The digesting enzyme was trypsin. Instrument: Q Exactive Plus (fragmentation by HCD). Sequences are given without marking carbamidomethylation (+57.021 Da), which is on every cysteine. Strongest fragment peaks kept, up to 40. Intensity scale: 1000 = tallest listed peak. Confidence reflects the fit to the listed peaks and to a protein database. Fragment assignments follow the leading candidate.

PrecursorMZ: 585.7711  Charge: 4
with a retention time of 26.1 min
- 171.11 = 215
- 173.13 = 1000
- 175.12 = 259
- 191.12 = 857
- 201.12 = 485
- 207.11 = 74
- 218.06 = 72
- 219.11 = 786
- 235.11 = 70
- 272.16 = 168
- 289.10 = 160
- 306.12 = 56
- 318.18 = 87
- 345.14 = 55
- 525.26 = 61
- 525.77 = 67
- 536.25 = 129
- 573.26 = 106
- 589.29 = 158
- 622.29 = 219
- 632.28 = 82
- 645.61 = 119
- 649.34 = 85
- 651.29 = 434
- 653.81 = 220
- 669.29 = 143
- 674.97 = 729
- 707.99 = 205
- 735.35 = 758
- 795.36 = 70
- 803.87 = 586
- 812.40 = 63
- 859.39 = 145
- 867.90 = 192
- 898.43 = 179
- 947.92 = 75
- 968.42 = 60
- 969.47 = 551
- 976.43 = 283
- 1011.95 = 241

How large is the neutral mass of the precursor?
Take the m/z, subtract 1.00728, multiply what remains by 4, and you get 2339.055 Da.

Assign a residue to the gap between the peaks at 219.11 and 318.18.
Here the gap is 99.07, a match for valine (V) with its residue mass of 99.07.

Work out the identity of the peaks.
171.11 is internal-AV, 175.12 is y1, 191.12 is a2, 207.11 is internal-AY-CO, 218.06 is internal-GC, 219.11 is b2, 235.11 is internal-AY, 289.10 is internal-CQ, 318.18 is b3, 525.26 is y8^2, 525.77 is y8^2+i, 536.25 is y12^3, 589.29 is y9^2, 632.28 is y14^3, 649.34 is y5-NH3, 651.29 is y15^3, 653.81 is y10^2, 674.97 is y16^3, 707.99 is y17^3, 735.35 is y11^2, 795.36 is y12-NH3^2, 803.87 is y12^2, 812.40 is y6-NH3, 859.39 is y13-NH3^2, 867.90 is y13^2, 947.92 is y14^2, 976.43 is y15^2, 1011.95 is y16^2

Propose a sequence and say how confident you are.
FAVAGCQHYEQGYYTAYRR
Estimated confidence: 99%
Looks chimeric with: TVAYISEQMK/2 at m/z 585.30, with 201.12 is b2, 272.16 is b3, 622.29 is y5, 898.43 is y7, 969.47 is y8